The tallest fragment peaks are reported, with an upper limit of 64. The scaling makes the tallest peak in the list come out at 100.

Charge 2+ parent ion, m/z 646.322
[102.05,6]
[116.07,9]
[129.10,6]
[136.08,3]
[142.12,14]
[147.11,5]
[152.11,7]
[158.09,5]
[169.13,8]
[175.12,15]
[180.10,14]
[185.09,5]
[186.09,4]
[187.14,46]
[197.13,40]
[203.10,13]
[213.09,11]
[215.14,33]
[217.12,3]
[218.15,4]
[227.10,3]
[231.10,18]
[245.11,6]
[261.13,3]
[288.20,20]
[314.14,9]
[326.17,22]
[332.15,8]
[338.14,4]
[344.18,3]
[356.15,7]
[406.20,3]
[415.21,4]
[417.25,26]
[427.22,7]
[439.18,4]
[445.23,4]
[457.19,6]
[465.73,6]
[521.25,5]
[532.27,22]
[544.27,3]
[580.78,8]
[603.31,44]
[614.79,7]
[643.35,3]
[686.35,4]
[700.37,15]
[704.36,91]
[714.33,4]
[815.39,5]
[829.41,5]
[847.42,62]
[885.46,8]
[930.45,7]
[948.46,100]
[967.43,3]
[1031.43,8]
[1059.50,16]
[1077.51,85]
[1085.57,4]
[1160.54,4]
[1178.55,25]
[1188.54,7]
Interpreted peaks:
948.46	y8
704.36	y6
1077.51	y9
847.42	y7
187.14	a2
603.31	y5
197.13	b2-H2O
215.14	b2
417.25	y3
1178.55	y10
532.27	y4
326.17	b3-H2O
288.20	y2
231.10	int(TE)
1059.50	y9-H2O
175.12	y1
203.10	int(TE-CO)
213.09	int(TE-H2O)
314.14	int(TET-H2O)
332.15	int(TET)
580.78	y10-H2O 2+
427.22	b4-H2O
930.45	y8-H2O
245.11	int(TE[+14.0157])
102.05	Imm-E
465.73	y8-H2O 2+
158.09	y1-NH3
829.41	y7-H2O
1160.54	y10-H2O
686.35	y6-H2O
445.23	b4
415.21	y7-H2O 2+
217.12	int(TE[+14.0157]-CO)
344.18	b3
227.10	int(TE[+14.0157]-H2O)
Top hit: LTETE[+14.0157]TADELR
Confidence: 0.90
Elemental formula: C53H90N14O23; Calculated mass: 1290.6303 Da; Bonds covered: 10 of 10; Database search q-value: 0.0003; Order not fixed by the main ion series: none

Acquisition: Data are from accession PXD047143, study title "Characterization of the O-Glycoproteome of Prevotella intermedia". organism=Prevotella intermedia ATCC 25611 = DSM 20706. Experimental condition: strain: ATCC 25611. The proteins had been digested by trypsin. The experiment used Orbitrap Fusion Lumos as its mass spectrometer.